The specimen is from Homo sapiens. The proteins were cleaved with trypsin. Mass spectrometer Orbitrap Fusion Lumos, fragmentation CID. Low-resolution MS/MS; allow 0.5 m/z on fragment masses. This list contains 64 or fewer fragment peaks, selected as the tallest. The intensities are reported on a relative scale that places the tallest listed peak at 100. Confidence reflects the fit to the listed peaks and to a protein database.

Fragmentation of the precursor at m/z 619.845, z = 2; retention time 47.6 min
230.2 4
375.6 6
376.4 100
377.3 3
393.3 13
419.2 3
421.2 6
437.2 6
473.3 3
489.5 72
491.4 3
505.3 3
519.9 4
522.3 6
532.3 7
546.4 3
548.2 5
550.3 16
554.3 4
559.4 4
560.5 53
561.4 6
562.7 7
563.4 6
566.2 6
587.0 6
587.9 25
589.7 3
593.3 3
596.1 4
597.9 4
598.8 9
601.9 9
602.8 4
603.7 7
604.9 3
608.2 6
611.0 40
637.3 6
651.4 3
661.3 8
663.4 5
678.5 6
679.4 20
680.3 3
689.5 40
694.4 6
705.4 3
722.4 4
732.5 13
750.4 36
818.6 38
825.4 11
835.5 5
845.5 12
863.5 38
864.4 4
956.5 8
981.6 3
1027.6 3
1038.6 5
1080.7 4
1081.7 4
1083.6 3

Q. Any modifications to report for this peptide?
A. Yes. Reportable: a TMT 6/10/11-plex tag on K9.

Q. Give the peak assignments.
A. {"376.4": "y1 +K(tmt)", "489.5": "y2 +L", "560.5": "y3 +A", "689.5": "y4 +E", "818.6": "y5 +E", "981.6": "y6 +Y", "491.4": "y6 2+", "1038.6": "y7 +G", "519.9": "y7 2+", "563.4": "y8 2+ +S", "421.2": "b4", "550.3": "b5 +E", "679.4": "b6 +E", "750.4": "b7 +A", "863.5": "b8 +L", "532.3": "b5-H2O", "661.3": "b6-H2O", "732.5": "b7-H2O", "845.5": "b8-H2O", "230.2": "a3", "393.3": "a4", "522.3": "a5", "722.4": "a7", "835.5": "a8", "611.0": "parent-H2O 2+", "377.3": "y1 M+1", "561.4": "y3 M+1", "680.3": "b6 M+1", "864.4": "b8 M+1"}

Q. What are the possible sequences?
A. {"LSGYEEALK(tmt)": 0.99}

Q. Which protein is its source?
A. Cytoskeleton-associated protein 5 (CKAP5, Q14008), residues 25 to 33.

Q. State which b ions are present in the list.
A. b4, b5, b6, b7 and b8.